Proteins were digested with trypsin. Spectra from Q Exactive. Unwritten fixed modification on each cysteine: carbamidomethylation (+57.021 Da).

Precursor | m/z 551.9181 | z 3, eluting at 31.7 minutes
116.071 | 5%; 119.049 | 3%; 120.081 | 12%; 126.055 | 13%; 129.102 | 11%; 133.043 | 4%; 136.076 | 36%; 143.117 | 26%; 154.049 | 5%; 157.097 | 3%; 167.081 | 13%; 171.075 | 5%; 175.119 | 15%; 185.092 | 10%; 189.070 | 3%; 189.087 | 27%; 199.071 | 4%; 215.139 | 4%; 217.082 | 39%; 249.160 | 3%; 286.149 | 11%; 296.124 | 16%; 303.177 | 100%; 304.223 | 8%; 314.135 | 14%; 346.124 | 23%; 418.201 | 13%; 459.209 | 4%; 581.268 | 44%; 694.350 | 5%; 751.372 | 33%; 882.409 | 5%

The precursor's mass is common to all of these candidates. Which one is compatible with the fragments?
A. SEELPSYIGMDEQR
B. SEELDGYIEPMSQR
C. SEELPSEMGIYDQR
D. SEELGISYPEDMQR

The answer is SEELPSEMGIYDQR, option C.

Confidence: 99%
Assigned peaks:
m/z 175.119: y1+
m/z 303.177: y2+
m/z 418.201: y3+
m/z 581.268: y4+
m/z 694.350: y5+
m/z 751.372: y6+
m/z 882.409: y7+
m/z 217.082: b2+
m/z 346.124: b3+
m/z 459.209: b4+
m/z 286.149: y2-NH3+
m/z 199.071: b2-H2O+
m/z 189.087: a2+
m/z 157.097: internal-PS-CO
m/z 167.081: internal-PS-H2O
m/z 185.092: internal-PS
m/z 189.070: internal-MG
m/z 296.124: internal-PSE-H2O
m/z 314.135: internal-PSE
m/z 136.076: imm. Y